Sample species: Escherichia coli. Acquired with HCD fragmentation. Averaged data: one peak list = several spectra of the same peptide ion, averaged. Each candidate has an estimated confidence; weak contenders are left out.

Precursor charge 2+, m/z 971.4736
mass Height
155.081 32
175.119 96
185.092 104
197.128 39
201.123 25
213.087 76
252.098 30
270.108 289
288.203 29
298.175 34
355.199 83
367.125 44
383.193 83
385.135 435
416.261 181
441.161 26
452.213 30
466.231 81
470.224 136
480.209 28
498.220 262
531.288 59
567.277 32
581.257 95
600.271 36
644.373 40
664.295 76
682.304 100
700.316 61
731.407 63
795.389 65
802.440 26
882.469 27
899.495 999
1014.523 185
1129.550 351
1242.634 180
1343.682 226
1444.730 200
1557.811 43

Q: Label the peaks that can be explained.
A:
155.081: int(PG)
175.119: y1
185.092: a2
201.123: int(SL)
213.087: b2
252.098: b3-18
270.108: b3
288.203: y2
367.125: b4-18
383.193: int(PGDL)
385.135: b4
416.261: y3
470.224: a5
480.209: b5-18
498.220: b5
531.288: y4
581.257: b6-18
644.373: y5
682.304: b7-18
700.316: b7
731.407: y6
795.389: b8-18
802.440: y7
882.469: y8-17
899.495: y8
1014.523: y9
1129.550: y10
1242.634: y11
1343.682: y12
1444.730: y13
1557.811: y14

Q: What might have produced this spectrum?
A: DPGDLTTIDDPASLDQIR
Reliability: near certain, 99%
Not ruled out: none in contention

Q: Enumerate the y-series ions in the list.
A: y1, y2, y3, y4, y5, y6, y7, y8, y9, y10, y11, y12, y13 and y14.

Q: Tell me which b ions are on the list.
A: b2, b3, b4, b5 and b7.